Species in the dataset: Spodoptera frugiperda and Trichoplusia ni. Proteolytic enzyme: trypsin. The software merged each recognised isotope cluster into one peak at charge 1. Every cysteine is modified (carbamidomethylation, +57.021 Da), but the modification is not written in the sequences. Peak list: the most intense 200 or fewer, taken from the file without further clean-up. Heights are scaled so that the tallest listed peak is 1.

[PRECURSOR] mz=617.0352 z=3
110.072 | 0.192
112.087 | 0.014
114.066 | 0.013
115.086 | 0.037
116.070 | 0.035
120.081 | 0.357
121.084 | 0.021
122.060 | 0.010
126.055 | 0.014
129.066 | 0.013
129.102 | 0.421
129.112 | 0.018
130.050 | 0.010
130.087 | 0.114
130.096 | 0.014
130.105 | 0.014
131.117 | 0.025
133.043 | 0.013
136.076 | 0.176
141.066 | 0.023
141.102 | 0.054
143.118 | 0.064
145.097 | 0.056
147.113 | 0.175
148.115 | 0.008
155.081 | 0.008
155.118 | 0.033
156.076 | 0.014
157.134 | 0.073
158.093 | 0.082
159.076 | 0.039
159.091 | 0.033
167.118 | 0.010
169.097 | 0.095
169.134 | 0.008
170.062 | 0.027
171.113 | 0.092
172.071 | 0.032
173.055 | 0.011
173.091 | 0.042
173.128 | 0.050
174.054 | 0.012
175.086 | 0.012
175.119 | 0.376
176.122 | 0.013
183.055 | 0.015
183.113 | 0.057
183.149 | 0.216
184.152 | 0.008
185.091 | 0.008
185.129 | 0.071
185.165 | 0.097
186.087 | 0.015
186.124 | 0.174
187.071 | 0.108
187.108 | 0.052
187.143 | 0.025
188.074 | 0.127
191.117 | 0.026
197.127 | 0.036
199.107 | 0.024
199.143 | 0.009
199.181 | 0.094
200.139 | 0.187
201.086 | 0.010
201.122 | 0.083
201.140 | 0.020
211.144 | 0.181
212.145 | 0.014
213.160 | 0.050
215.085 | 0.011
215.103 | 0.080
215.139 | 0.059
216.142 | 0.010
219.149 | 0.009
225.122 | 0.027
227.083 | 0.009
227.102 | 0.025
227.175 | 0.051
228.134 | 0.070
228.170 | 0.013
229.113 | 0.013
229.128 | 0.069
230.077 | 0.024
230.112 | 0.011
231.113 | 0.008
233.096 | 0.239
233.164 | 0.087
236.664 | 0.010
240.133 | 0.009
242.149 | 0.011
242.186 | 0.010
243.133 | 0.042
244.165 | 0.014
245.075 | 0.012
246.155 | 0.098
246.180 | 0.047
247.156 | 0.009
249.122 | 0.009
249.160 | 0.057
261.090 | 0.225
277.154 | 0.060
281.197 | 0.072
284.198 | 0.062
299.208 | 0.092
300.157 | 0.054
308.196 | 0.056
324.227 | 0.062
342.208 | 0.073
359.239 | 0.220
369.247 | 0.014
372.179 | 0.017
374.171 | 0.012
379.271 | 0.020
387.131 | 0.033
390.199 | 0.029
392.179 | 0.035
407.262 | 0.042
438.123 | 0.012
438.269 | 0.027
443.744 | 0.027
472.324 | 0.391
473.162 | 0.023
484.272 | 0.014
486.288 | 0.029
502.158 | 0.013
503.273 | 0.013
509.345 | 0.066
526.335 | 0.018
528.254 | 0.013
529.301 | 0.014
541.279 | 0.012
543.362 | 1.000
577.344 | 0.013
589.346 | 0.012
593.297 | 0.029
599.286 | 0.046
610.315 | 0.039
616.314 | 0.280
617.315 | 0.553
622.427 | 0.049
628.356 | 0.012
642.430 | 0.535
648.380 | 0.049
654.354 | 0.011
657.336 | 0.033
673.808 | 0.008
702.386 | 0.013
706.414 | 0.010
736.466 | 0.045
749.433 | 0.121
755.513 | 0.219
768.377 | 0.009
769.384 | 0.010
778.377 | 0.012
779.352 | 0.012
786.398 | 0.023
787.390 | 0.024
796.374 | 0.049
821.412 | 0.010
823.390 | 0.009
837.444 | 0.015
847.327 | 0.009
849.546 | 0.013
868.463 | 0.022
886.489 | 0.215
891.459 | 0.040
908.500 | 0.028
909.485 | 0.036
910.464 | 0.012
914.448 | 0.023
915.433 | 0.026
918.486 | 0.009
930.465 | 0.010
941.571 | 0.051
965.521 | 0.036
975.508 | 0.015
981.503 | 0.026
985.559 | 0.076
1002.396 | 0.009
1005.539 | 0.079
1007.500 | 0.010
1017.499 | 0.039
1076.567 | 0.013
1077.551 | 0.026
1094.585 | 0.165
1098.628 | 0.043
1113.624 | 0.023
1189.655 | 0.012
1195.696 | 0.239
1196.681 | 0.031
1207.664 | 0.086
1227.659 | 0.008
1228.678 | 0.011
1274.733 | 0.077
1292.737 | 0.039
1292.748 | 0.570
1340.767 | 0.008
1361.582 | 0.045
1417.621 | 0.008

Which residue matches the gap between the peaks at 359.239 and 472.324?
The gap comes to 113.085. The residue that fits is leucine or isoleucine (L/I), residue mass 113.084.

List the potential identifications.
GKLPIINGDGELVALIAR
Conf.: 99%

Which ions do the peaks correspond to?
112.09 Imm-R-NH3
129.11 Imm-R
141.10 b3-H2O++
158.09 y1-NH3
169.10 b2-NH3
175.12 y1
176.12 y1 M+1
186.12 b2
229.13 y2-NH3
230.08 int. GDG
236.66 y4++
246.16 y2
247.16 y2 M+1
281.20 b3-H2O
284.20 int. LVA
299.21 b3
300.16 int. GEL
324.23 int. LPI
359.24 y3
369.25 int. ALIA
438.27 int. PIIN
472.32 y4
509.35 b5
526.34 y5-NH3
543.36 y5
610.32 int. PIINGD
622.43 b6
642.43 y6
736.47 b7
755.51 y7
941.57 y9
1076.57 b11-H2O
1077.55 b11-NH3
1094.59 b11
1113.62 y11
1189.66 b12-H2O
1207.66 b12
1227.66 y12

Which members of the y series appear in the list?
y1, y2, y3, y4, y5, y6, y7, y9, y11 and y12.